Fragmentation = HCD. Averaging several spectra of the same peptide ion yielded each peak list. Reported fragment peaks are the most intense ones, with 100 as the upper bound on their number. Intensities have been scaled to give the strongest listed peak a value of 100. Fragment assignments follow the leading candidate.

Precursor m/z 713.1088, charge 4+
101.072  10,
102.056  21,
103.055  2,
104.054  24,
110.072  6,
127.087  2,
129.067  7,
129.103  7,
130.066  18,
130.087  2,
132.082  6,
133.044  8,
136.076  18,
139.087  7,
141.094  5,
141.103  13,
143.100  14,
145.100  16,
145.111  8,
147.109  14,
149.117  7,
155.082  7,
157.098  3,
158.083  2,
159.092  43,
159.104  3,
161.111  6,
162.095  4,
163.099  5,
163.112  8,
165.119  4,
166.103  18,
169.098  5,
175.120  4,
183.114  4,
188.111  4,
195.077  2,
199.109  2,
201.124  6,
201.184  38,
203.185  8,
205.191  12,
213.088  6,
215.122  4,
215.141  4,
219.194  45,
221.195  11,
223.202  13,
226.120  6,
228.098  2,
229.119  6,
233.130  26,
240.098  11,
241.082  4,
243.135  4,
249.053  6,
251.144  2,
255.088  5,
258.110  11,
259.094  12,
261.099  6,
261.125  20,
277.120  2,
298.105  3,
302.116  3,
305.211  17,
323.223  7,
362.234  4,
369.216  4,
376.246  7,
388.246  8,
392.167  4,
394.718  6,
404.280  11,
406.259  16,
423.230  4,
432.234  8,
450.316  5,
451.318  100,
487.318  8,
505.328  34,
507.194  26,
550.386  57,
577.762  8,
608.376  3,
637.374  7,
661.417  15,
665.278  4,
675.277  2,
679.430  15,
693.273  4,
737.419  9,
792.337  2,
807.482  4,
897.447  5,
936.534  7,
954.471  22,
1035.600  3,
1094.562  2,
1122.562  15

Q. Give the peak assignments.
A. y1 = 451.32 | y2 = 550.39 | y3 = 679.43 | y4 = 807.48 | y5 = 936.53 | y6 = 1035.60 | b1 = 406.26 | b2 = 505.33 | b4 = 737.42 | b5 = 897.45 | b6 = 954.47 | b8 = 1122.56 | y3-H2O = 661.42 | b2-H2O = 487.32 | a3 = 608.38 | a8 = 1094.56 | internal GPA = 226.12 | internal PYM = 392.17 | internal PYMD = 507.19 | internal PAPYMD = 675.28 | internal PYMDW = 693.27 | internal PYMDWV = 792.34 | immonium Q = 101.07 | immonium E = 102.06 | immonium M = 104.05 | immonium C(cam) = 133.04 | immonium Y = 136.08 | immonium W = 159.09 | cleaved tag = 305.21

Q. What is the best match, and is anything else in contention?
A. [+304.2054]-TVMTC[+57.0215]GPAPYMDWVEQEVK[+304.2054]
Probability: 99%